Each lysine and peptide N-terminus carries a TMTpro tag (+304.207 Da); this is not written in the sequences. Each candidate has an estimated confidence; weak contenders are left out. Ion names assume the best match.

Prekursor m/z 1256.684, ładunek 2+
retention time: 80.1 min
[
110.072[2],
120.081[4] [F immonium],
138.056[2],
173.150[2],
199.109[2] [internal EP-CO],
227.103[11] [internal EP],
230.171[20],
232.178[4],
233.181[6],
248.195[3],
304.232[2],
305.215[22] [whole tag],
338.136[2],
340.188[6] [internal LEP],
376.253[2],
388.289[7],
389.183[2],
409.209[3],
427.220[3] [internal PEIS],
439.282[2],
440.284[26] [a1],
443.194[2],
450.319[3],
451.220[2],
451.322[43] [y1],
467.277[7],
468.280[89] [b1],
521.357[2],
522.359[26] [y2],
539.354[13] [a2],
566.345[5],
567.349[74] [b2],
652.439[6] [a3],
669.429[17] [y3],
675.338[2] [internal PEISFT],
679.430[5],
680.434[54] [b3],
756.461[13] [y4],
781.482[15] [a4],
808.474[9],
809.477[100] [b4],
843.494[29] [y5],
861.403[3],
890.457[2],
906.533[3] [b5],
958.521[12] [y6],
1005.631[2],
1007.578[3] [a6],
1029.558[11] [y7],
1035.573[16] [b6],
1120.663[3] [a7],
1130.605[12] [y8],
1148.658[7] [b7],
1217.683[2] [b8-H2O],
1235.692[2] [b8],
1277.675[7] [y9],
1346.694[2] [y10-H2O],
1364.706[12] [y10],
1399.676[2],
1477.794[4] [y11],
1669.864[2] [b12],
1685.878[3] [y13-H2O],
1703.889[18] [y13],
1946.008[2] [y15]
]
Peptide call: YVLEPEISFTADSSFAK, confident, 99%
Theoretical neutral mass: 2511.3394 Da
Share of listed intensity explained: 87%
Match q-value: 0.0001
Organism: Mus musculus
Neutral mass: 2511.353 Da
Order taken from the database: none

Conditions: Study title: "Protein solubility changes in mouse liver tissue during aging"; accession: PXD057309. Species: Mus musculus. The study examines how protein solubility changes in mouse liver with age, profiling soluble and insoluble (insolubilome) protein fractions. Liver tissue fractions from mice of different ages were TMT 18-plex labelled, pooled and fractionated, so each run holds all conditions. The sample: run type: fraction series; material: liver; fraction: 48. The peptides result from digestion with trypsin. Peptides were fragmented with HCD and the spectra were recorded on Orbitrap Exploris 480.